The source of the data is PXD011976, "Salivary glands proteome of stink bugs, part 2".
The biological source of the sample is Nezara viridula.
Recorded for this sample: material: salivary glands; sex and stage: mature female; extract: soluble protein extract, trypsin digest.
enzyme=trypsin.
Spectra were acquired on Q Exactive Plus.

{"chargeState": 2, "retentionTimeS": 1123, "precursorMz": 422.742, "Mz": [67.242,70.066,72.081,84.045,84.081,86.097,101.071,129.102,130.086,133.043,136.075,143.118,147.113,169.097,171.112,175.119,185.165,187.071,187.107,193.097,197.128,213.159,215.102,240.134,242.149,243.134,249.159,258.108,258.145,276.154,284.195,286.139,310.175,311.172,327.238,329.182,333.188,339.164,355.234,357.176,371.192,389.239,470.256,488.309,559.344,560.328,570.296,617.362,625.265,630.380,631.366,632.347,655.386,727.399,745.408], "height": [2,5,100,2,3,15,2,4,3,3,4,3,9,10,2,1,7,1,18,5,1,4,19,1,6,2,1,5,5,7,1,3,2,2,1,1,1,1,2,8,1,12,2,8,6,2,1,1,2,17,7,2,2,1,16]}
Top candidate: VDAAVLEK - very strong
Chemical formula: C37H65N9O13; Calculated monoisotopic mass: 843.4702 Da; Bonds covered: 7 of 7; Source protein: arginine kinase (NEZAVI_LOCUS9930, A0A9P0HFA5); Organism: Nezara viridula; Neutral mass: 843.469 Da; Order not fixed by the main ion series: none
Annotation: imm. V 72.081, imm. E-H2O 84.045, imm. K-NH3 84.081, imm. L/I 86.097, y_1-H2O 129.102, y_1-NH3 130.086, internal AV-CO 143.118, y_1 147.113, internal AV 171.112, internal VL-CO 185.165, internal DA 187.071, a_2 187.107, internal VL 213.159, b_2 215.102, internal AAV 242.149, internal LE 243.134, internal DAA 258.108, a_3 258.145, y_2 276.154, internal AVL 284.195, b_3 286.139, a_4 329.182, b_4-H2O 339.164, internal AAVL 355.234, b_4 357.176, y_3 389.239, y_4 488.309, y_5 559.344, y_6 630.380, y_7-H2O 727.399, y_7 745.408